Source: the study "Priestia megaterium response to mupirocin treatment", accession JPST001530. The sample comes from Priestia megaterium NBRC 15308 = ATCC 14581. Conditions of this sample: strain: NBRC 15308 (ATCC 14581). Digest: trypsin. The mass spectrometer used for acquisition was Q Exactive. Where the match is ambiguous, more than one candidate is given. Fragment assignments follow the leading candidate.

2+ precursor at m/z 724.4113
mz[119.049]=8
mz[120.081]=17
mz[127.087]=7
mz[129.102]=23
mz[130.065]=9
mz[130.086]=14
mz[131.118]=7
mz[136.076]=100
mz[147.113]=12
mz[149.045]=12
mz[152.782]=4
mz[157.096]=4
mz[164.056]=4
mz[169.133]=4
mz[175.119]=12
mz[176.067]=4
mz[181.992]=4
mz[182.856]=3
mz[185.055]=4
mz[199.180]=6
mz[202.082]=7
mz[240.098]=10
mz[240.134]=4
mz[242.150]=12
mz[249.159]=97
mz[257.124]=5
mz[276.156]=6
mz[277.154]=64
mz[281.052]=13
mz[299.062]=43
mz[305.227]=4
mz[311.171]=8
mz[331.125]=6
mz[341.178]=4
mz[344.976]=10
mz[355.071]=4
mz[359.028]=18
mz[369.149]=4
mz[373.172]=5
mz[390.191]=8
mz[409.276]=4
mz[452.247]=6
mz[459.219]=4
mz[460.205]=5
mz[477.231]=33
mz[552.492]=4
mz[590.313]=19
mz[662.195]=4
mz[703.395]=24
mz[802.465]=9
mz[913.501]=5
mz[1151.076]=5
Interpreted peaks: 147.113 y1, 276.156 y2, 390.191 y3, 477.231 y4, 590.313 y5, 703.395 y6, 802.465 y7, 277.154 b2, 129.102 y1-H2O, 130.086 y1-NH3, 373.172 y3-NH3, 459.219 y4-H2O, 460.205 y4-NH3, 913.501 y8-NH3, 249.159 a2, 202.082 int(SN), 242.150 int(IQ), 257.124 int(QQ), 331.125 int(SNE), 136.076 imm. Y
ID: YLIQQVLLSNEK
P(correct): 99%
Not ruled out: none close
Modifications: none; Formula: C66H110N16O20; Calculated mass: 1446.8082 Da; Bond coverage: 8 of 11; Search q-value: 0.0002; Protein's organism: Priestia megaterium